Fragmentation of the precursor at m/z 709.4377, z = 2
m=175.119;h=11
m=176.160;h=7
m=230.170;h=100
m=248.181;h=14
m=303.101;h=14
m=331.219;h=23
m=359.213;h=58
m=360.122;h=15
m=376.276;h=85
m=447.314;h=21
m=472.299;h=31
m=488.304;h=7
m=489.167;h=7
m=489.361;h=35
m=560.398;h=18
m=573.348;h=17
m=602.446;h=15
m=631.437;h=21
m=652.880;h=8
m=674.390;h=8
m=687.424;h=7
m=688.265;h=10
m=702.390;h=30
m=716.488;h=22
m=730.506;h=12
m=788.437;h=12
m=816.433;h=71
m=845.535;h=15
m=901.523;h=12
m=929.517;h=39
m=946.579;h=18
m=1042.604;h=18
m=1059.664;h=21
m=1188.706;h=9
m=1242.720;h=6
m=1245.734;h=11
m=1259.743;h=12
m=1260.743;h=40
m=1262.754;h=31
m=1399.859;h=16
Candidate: (tmt)-ELTENILK(tmt)
Match probability: 0.99
Competing matches: n/a
Elemental formula: C58[13C]8H114N12[15N]2O19
Precursor error: +1.0 ppm
Explained intensity: 68%
Protein match: Integrator complex subunit 8 (INTS8, A0A8C0TEP3)
Residues: 182-189
Protein's organism: Canis lupus
Measured neutral mass: 1416.861 Da
Fragment matches: 230.170: intact tag, 331.219: a1, 359.213: b1, 376.276: y1, 472.299: b2, 489.361: y2, 573.348: b3, 602.446: y3, 674.390: a4, 702.390: b4, 716.488: y4, 788.437: a5, 816.433: b5, 845.535: y5, 901.523: a6, 929.517: b6, 946.579: y6, 1042.604: b7, 1059.664: y7

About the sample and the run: The sample analysed here came from Canis lupus familiaris. Sample conditions: strain: MDCK-II. Protein digestion was performed with trypsin. Spectra were acquired on Orbitrap Fusion Lumos.